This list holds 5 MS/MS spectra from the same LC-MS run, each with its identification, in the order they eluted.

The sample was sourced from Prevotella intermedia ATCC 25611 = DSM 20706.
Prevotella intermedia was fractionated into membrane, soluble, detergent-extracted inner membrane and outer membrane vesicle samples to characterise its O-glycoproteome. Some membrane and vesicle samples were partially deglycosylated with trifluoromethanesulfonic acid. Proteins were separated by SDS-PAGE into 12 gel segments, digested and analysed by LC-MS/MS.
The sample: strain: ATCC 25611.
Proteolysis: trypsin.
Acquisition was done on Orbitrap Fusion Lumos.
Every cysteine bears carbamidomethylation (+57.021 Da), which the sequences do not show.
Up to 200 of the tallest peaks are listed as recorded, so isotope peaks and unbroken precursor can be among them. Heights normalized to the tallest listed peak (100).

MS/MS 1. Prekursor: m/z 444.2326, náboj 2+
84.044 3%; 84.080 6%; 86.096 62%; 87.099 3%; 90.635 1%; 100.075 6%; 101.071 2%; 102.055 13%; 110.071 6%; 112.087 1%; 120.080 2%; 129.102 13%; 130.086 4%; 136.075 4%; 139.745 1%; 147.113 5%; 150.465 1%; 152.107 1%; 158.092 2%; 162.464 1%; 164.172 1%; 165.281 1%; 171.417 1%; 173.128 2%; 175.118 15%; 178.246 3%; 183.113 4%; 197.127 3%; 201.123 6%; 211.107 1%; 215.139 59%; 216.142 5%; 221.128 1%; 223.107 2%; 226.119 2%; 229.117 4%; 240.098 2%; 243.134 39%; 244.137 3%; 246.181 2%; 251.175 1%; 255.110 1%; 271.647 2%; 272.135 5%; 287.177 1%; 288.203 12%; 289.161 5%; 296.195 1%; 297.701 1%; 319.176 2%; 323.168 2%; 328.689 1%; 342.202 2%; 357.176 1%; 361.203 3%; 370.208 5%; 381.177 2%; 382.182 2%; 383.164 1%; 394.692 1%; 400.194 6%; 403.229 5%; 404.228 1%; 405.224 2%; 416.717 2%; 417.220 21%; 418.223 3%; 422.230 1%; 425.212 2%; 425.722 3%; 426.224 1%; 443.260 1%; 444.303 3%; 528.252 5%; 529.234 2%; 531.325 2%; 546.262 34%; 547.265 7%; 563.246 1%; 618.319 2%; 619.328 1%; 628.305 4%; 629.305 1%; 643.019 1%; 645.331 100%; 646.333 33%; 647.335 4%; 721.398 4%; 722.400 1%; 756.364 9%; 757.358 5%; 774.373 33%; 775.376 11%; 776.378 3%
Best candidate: LEVEQNR
Posterior probability: 99%
Formula: C36H62N12O14
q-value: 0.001
Fragment matches: 84.044 [imm. E-H2O], 86.096 [imm. L/I], 87.099 [imm. L/I iso1], 101.071 [imm. Q], 102.055 [imm. E], 112.087 [imm. R-NH3], 158.092 [y1-NH3], 175.118 [y1], 201.123 [EV-CO internal], 211.107 [EV-H2O internal], 215.139 [a2], 216.142 [a2 iso1], 229.117 [EV internal], 243.134 [b2], 244.137 [b2 iso1], 272.135 [y2-NH3], 289.161 [y2], 323.168 [y5++], 342.202 [b3], 357.176 [VEQ internal], 400.194 [y3-NH3], 417.220 [y3], 418.223 [y3 iso1], 528.252 [y4-H2O], 529.234 [y4-NH3], 546.262 [y4], 547.265 [y4 iso1], 628.305 [y5-NH3], 629.305 [y5-NH3 iso1], 645.331 [y5], 646.333 [y5 iso1], 647.335 [y5 iso2], 756.364 [y6-H2O], 774.373 [y6], 775.376 [y6 iso1], 776.378 [y6 iso2]

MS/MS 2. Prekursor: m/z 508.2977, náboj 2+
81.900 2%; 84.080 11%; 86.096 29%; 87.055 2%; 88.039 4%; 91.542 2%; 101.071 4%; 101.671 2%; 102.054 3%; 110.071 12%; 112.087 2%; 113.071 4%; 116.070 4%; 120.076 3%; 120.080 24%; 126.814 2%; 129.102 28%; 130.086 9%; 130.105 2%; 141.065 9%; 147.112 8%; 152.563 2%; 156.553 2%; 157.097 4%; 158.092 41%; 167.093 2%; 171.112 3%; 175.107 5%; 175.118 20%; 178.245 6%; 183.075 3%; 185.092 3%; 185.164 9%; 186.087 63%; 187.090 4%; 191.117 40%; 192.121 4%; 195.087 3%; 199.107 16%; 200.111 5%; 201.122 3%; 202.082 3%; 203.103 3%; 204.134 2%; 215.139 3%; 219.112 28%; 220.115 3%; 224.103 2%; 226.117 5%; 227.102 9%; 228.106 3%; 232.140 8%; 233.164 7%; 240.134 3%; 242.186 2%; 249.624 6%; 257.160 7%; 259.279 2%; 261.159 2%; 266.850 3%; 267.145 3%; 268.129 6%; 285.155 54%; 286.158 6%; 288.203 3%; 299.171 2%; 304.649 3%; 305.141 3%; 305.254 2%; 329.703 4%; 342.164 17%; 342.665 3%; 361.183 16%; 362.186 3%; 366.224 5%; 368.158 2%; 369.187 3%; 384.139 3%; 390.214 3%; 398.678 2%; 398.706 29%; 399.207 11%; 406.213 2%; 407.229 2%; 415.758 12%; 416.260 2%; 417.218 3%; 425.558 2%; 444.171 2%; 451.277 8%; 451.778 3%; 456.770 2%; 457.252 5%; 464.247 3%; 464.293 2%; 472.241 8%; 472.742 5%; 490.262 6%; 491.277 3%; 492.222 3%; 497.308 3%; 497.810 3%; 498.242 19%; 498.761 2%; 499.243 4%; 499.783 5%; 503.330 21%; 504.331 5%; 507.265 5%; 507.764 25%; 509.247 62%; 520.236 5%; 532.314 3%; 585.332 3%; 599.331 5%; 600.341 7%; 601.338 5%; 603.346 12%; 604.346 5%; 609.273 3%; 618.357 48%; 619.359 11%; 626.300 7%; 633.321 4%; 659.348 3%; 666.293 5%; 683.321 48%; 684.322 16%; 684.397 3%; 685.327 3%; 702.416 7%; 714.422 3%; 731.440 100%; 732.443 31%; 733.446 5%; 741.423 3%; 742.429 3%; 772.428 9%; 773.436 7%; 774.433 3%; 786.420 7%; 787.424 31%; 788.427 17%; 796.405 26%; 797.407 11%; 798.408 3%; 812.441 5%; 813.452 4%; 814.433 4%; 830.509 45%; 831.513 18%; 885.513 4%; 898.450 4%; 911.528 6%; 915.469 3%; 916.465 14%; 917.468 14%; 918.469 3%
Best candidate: NAVIDTVRK
Posterior probability: 99%
Formula: C43H78N14O14
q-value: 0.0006
Organism: Prevotella intermedia
Fragment matches: 84.080 [imm. K-NH3], 86.096 [imm. L/I], 87.055 [a1], 88.039 [imm. D], 112.087 [imm. R-NH3], 129.102 [y1-H2O], 130.086 [y1-NH3], 130.105 [y1-H2O iso1], 147.112 [y1], 158.092 [a2], 171.112 [AV internal], 186.087 [b2], 187.090 [b2 iso1], 201.122 [TV internal], 257.160 [a3], 267.145 [b3-H2O], 268.129 [b3-NH3], 285.155 [b3], 286.158 [b3 iso1], 366.224 [y6++], 415.758 [y7++], 416.260 [y7++ iso1], 451.277 [y8++], 451.778 [y8++ iso1], 499.783 [parent-NH3++], 503.330 [y4], 504.331 [y4 iso1], 600.341 [y5-H2O], 618.357 [y5], 619.359 [y5 iso1], 731.440 [y6], 732.443 [y6 iso1], 733.446 [y6 iso2], 830.509 [y7], 831.513 [y7 iso1]

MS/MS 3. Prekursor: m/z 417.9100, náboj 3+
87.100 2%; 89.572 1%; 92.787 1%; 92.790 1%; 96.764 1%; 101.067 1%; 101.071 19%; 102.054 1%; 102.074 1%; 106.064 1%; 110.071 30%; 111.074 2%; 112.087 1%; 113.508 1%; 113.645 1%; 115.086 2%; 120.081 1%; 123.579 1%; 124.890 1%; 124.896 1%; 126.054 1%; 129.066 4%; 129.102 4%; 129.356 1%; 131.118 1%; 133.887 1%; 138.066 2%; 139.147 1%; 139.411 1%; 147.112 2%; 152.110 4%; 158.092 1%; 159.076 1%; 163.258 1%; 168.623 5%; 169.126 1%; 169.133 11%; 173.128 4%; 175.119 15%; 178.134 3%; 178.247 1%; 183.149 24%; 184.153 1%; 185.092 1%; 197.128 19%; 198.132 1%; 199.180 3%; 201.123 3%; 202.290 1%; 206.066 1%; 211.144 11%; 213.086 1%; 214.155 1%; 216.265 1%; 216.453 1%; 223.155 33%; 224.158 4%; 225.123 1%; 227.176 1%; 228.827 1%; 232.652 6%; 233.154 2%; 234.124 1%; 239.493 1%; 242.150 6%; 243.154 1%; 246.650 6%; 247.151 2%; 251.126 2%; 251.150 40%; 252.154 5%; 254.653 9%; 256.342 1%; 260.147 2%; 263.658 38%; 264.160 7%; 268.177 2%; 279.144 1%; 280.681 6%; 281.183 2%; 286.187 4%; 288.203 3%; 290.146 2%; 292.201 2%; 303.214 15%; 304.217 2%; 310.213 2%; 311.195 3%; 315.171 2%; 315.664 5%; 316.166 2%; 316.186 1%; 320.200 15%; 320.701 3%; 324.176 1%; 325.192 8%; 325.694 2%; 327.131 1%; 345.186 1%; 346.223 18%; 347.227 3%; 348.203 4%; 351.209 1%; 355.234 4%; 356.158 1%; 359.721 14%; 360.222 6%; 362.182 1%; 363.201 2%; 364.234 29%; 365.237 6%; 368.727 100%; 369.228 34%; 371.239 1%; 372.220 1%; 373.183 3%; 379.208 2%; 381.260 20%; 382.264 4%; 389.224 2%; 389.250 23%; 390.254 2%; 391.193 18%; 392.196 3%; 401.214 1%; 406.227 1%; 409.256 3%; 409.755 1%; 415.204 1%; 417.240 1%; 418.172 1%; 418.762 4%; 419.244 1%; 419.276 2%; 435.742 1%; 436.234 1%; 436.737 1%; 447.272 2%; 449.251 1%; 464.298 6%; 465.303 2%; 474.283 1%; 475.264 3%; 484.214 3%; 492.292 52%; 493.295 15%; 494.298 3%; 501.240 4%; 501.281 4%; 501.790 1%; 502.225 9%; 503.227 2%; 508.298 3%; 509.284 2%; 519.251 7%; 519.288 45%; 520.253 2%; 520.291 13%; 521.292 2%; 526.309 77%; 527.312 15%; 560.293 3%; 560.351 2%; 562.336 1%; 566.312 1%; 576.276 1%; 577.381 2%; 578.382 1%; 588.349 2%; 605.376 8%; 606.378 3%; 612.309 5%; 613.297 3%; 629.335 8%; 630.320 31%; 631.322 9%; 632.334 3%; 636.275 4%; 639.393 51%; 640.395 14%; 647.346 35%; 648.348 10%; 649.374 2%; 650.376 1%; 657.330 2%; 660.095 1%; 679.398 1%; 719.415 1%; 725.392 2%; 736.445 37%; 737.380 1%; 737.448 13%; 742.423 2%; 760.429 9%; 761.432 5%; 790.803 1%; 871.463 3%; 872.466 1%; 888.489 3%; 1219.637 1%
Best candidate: HIIQIQTDRK
Posterior probability: 99%
Formula: C54H94N18O16
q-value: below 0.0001
Fragment matches: 101.071 [imm. Q], 102.074 [imm. Q iso1], 110.071 [imm. H], 111.074 [imm. H iso1], 112.087 [imm. R-NH3], 129.102 [y1-H2O], 147.112 [y1], 152.110 [y2++], 223.155 [a2], 224.158 [a2 iso1], 246.650 [b4++], 247.151 [b4++ iso1], 251.150 [b2], 252.154 [b2 iso1], 260.147 [y4++], 286.187 [y2-NH3], 303.214 [y2], 304.217 [y2 iso1], 315.171 [y5-H2O++], 315.664 [y5-NH3++], 316.166 [y5-NH3++ iso1], 324.176 [y5++], 346.223 [b3-H2O], 347.227 [b3-H2O iso1], 355.234 [IIQ internal], 364.234 [b3], 365.237 [b3 iso1], 373.183 [TDR internal], 401.214 [y3-NH3], 435.742 [y7-H2O++], 436.234 [y7-NH3++], 464.298 [a4], 465.303 [a4 iso1], 474.283 [b4-H2O], 492.292 [b4], 493.295 [b4 iso1], 494.298 [b4 iso2], 501.240 [QTDR internal], 519.288 [y4], 520.291 [y4 iso1], 521.292 [y4 iso2], 577.381 [a5], 578.382 [a5 iso1], 588.349 [b5-NH3], 605.376 [b5], 606.378 [b5 iso1], 629.335 [y5-H2O], 630.320 [y5-NH3], 631.322 [y5-NH3 iso1], 647.346 [y5], 648.348 [y5 iso1], 742.423 [y6-H2O], 760.429 [y6], 761.432 [y6 iso1], 871.463 [y7-NH3], 872.466 [y7-NH3 iso1], 888.489 [y7]

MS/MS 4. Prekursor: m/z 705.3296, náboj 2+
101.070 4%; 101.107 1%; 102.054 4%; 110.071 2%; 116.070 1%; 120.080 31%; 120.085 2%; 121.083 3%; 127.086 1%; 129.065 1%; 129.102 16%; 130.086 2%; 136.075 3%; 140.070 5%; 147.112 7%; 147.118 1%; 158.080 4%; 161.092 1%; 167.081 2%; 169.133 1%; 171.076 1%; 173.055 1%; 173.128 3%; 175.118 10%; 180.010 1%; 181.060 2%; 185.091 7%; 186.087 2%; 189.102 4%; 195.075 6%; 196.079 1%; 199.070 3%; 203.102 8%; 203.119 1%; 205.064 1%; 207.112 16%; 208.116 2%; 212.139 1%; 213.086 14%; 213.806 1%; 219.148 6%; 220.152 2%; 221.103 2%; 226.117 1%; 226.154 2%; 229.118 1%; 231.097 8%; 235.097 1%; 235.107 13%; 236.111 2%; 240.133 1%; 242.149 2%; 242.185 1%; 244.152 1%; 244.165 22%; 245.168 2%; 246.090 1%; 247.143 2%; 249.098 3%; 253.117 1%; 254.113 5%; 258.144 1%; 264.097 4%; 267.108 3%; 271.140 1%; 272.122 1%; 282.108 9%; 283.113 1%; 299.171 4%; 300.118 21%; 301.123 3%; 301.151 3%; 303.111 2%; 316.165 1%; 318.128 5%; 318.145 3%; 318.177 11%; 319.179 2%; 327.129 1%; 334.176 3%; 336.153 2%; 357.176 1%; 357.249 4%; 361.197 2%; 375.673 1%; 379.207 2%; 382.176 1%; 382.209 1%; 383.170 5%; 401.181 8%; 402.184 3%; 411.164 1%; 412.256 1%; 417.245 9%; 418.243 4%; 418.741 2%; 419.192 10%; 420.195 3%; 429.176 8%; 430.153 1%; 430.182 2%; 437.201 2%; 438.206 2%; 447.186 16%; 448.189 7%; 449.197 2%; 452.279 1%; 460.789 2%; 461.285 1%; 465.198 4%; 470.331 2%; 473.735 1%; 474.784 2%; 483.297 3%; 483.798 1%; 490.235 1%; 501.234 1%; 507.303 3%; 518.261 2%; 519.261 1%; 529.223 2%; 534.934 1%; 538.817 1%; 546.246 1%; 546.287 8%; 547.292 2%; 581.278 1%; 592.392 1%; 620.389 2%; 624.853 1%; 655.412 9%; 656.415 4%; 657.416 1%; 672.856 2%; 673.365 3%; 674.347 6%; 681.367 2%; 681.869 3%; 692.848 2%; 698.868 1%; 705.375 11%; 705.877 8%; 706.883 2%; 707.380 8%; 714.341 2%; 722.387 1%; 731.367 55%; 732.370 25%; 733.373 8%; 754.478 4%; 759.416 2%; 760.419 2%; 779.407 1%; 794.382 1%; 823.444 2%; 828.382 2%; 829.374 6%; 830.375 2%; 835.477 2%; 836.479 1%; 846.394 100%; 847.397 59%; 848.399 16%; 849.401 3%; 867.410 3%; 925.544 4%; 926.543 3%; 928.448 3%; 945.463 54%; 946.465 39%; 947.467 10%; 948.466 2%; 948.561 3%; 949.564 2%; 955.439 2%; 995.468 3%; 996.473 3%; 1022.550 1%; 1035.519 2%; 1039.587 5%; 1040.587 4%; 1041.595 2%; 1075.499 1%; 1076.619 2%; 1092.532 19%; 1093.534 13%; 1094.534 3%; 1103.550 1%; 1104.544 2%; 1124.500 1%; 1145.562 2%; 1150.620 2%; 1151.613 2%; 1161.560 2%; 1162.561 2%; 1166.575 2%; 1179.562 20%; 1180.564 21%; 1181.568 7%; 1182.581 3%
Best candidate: ETSFVDGQEIER
Posterior probability: 99%
Formula: C59H92N16O24
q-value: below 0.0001
Fragment matches: 101.070 [imm. Q], 102.054 [a1], 120.080 [imm. F], 121.083 [imm. F iso1], 173.055 [DG internal], 175.118 [y1], 186.087 [GQ internal], 203.102 [a2], 207.112 [SF-CO internal], 208.116 [SF-CO internal iso1], 213.086 [b2-H2O], 219.148 [FV-CO internal], 220.152 [FV-CO internal iso1], 231.097 [b2], 235.107 [SF internal], 236.111 [SF internal iso1], 247.143 [FV internal], 272.122 [VDG internal], 300.118 [b3-H2O], 301.123 [b3-H2O iso1], 316.165 [SFV-H2O internal], 318.128 [b3], 318.145 [TSF-H2O internal], 334.176 [SFV internal], 336.153 [TSF internal], 417.245 [y3], 419.192 [FVDG internal], 420.195 [FVDG internal iso1], 430.153 [DGQE internal], 437.201 [a4], 447.186 [b4-H2O], 448.189 [b4-H2O iso1], 449.197 [b4-H2O iso2], 465.198 [b4], 546.287 [y4], 547.292 [y4 iso1], 581.278 [y10-H2O++], 674.347 [y5], 714.341 [y6-NH3], 731.367 [y6], 732.370 [y6 iso1], 733.373 [y6 iso2], 828.382 [y7-H2O], 829.374 [y7-NH3], 830.375 [y7-NH3 iso1], 846.394 [y7], 847.397 [y7 iso1], 848.399 [y7 iso2], 849.401 [y7 iso3], 945.463 [y8], 946.465 [y8 iso1], 947.467 [y8 iso2], 948.466 [y8 iso3], 1075.499 [y9-NH3], 1092.532 [y9], 1093.534 [y9 iso1], 1094.534 [y9 iso2], 1161.560 [y10-H2O], 1162.561 [y10-H2O iso1], 1179.562 [y10], 1180.564 [y10 iso1], 1181.568 [y10 iso2], 1182.581 [y10 iso3]
Probably co-isolated: LKQHLQSLQNGNVGQLLPK (3+, m/z 705.74): 147.112 [y1], 242.185 [b2], 244.165 [y2], 357.249 [y3], 470.331 [y4], 507.303 [b4], 620.389 [b5], 655.412 [y6], 754.478 [y7], 835.477 [b7], 925.544 [y9], 948.561 [b8], 1039.587 [y10], 1076.619 [b9]

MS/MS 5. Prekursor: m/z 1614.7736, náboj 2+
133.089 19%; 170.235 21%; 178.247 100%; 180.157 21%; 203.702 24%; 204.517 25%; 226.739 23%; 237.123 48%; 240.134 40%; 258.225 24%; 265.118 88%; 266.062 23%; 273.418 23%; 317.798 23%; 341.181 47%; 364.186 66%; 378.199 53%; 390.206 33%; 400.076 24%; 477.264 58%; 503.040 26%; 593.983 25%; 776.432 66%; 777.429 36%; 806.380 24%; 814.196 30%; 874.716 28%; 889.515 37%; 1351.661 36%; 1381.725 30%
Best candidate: TYVYPAATPSGYFAATADSQNYIWIVSGSK
Posterior probability: 90%
Formula: C150H214N34O46
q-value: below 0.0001
Fragment matches: 237.123 [a2], 240.134 [PAA internal], 265.118 [b2], 341.181 [PAAT internal], 364.186 [b3], 378.199 [y4], 477.264 [y5], 776.432 [y7], 777.429 [y7 iso1], 889.515 [y8], 1351.661 [y26++], 1381.725 [y12]